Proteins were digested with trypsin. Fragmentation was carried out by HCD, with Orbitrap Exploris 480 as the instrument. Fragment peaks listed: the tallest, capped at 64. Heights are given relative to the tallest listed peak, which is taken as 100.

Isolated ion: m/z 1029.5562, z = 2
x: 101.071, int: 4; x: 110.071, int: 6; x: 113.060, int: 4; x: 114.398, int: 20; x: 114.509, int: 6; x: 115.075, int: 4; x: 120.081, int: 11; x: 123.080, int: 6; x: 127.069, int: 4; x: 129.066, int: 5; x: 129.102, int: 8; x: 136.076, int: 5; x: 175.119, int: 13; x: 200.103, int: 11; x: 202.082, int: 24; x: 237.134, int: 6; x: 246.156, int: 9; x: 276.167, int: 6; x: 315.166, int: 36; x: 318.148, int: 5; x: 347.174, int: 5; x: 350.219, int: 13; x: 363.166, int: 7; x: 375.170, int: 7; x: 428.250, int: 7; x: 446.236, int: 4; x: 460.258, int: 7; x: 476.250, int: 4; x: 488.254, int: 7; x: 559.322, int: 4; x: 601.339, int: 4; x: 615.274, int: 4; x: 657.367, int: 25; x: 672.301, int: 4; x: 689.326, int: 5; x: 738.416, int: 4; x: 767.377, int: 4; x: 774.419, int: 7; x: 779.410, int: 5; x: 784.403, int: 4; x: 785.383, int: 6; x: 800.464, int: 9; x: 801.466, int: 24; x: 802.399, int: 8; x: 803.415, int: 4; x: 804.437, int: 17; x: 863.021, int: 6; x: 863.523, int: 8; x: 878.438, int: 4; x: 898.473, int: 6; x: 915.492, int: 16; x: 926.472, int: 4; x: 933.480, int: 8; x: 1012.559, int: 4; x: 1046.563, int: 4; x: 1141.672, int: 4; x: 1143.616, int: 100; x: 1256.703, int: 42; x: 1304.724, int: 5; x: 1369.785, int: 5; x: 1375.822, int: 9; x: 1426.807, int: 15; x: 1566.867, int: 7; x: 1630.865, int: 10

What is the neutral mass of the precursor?
Applying (m/z − 1.00728) × 2 yields 2057.098 Da.

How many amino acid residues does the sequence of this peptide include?
19 residues long.

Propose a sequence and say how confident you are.
#1 SNLIGM(ox)GILPLEFPQGVTR (confidence 0.99)

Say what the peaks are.
m/z 1143.616: y10
m/z 1256.703: y11
m/z 315.166: b3
m/z 657.367: y6
m/z 202.082: b2
m/z 804.437: y7
m/z 915.492: b9
m/z 1426.807: y13
m/z 175.119: y1
m/z 120.081: imm F
m/z 1630.865: y15
m/z 933.480: y8
m/z 1566.867: y15-CH4SO
m/z 375.170: int IGM(ox)G
m/z 428.250: b4
m/z 785.383: b8-NH3
m/z 276.167: y2
m/z 898.473: b9-NH3
m/z 689.326: b7
m/z 318.148: int IGM(ox)
m/z 1369.785: y12
m/z 784.403: b8-H2O
m/z 672.301: b7-NH3
m/z 101.071: imm Q
m/z 1046.563: y9
m/z 738.416: b8-CH4SO
m/z 1012.559: b10

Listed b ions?
b2, b3, b4, b7, b9 and b10.

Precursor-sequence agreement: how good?
The m/z should be 1029.5563 in theory, so the error is 0.0 ppm.

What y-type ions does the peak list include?
y1, y2, y6, y7, y8, y9, y10, y11, y12, y13 and y15.